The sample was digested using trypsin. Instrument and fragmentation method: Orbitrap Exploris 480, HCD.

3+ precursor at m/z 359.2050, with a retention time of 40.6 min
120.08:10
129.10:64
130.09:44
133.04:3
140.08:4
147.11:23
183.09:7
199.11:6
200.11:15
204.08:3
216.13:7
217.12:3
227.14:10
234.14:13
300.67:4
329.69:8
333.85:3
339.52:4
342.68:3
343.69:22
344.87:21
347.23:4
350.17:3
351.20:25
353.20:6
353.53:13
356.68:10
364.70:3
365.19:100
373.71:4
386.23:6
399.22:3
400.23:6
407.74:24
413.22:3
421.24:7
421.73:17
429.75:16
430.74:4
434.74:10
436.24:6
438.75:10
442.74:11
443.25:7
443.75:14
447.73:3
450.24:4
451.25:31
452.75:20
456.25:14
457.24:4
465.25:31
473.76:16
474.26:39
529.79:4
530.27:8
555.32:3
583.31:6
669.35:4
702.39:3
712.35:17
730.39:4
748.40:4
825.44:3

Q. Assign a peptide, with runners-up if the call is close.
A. (+43.01)-RPRFEISK
Reliability: high, 90%
Alternatives: none

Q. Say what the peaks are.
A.
ion	m/z
immonium F	120.08
y(1)-H2O+	129.10
y(1)-NH3+	130.09
b(2)-H2O++	140.08
y(1)+	147.11
b(1)+	200.11
y(2)-H2O+	216.13
y(2)-NH3+	217.12
b(3)++	227.14
y(2)+	234.14
b(4)++	300.67
y(3)+	347.23
prec-H2O+++	353.20
prec-NH3+++	353.53
b(5)-NH3++	356.68
b(5)++	365.19
b(6)-NH3++	413.22
b(6)++	421.73
b(3)-NH3+	436.24
y(7)++	438.75
b(7)-H2O++	456.25
b(7)++	465.25
int(PRFE)	530.27
b(4)-NH3+	583.31
b(5)-NH3+	712.35
int(PRFEIS)	730.39
b(6)-NH3+	825.44

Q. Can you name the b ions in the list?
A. b1, b3, b4, b5, b6 and b7.

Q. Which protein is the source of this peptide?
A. Small ribosomal subunit protein eS1 (LOC113498677, A0A7E5W2S7), residues 223 to 230.

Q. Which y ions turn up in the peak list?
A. y1, y2, y3 and y7.